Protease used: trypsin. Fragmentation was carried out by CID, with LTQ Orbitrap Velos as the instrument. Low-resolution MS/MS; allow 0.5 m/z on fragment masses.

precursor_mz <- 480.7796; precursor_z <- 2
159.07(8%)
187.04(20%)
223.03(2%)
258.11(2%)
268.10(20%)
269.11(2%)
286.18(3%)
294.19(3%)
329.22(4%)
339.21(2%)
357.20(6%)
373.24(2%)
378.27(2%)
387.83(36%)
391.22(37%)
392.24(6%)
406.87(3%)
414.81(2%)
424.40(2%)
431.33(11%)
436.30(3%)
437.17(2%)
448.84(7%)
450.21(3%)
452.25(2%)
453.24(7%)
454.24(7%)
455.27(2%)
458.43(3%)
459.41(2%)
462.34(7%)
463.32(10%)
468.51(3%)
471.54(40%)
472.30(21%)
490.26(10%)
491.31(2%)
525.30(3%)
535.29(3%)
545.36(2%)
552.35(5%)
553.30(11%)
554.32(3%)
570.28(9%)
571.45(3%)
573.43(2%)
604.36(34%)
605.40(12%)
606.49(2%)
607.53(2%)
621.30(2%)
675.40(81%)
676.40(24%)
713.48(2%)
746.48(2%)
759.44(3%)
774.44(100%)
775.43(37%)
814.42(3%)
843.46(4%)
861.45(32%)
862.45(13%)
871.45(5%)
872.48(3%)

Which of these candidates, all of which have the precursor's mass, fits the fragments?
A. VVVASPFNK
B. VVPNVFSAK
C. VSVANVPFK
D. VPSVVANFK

The answer is VSVANVPFK, option C.

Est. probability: 0.99
Interpreted peaks: 294.19 y2, 391.22 y3, 490.26 y4, 604.36 y5, 675.40 y6, 774.44 y7, 387.83 y7++, 861.45 y8, 431.33 y8++, 187.04 b2, 286.18 b3, 357.20 b4, 570.28 b6, 814.42 b8, 373.24 y3-H2O, 843.46 y8-H2O, 268.10 b3-H2O, 339.21 b4-H2O, 453.24 b5-H2O, 454.24 b5-NH3, 552.35 b6-H2O, 553.30 b6-NH3, 159.07 a2, 329.22 a4, 471.54 prec-H2O++, 392.24 y3 13C, 455.27 b5-NH3 13C, 491.31 y4 13C, 554.32 b6-NH3 13C, 571.45 b6 13C, 605.40 y5 13C, 676.40 y6 13C, 775.43 y7 13C, 862.45 y8 13C